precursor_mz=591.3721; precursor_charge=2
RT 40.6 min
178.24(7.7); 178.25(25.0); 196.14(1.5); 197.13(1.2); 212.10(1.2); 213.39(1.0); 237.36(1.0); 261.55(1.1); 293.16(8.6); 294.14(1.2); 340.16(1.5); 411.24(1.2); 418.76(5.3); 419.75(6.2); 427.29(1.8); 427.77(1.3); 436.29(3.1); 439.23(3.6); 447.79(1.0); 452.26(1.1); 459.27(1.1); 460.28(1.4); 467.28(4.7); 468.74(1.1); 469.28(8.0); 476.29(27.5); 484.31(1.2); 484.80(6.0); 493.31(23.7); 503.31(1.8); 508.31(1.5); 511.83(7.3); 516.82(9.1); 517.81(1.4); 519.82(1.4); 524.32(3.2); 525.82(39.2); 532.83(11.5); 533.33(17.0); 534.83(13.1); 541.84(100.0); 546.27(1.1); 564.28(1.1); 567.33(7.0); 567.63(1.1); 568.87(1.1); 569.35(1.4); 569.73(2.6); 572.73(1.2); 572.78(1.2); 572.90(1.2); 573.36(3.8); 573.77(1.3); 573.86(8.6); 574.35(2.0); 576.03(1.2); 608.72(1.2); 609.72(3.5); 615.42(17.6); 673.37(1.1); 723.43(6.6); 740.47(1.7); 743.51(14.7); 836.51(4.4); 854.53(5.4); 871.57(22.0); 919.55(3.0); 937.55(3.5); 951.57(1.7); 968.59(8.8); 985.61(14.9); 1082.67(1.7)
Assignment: VPNQKRLTLL
Confidence in the match: 99%
PTMs: none
Elemental formula: C53H96N16O14
Explained intensity: 69%
Bonds covered: 9 of 9
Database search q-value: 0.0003
Protein match: Long-chain-fatty-acid--CoA ligase 4 (ACSL4, O60488)
Stretches of unproven order: none
Annotated peaks:
541.84 y9++
525.82 b9++
493.31 y8++
871.57 y7
615.42 y5
533.33 y9-NH3++
985.61 y8
743.51 y6
532.83 y9-H2O++
516.82 b9-H2O++
968.59 y8-NH3
293.16 b3-H2O
469.28 b8++
567.33 b5
723.43 b6
484.80 y8-NH3++
418.76 b7++
836.51 b7
439.23 b4
937.55 b8
436.29 y7++
919.55 b8-H2O
427.29 y7-H2O++
1082.67 y9
340.16 internal-PNQ
460.28 b8-H2O++
294.14 b3-NH3
197.13 b2
212.10 internal-PN
484.31 y8-H2O++

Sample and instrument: Material from Homo sapiens was analysed. Conditions of this sample: strain: JY cell line. No protease was used to prepare these peptides. MS/MS fragmentation: CID.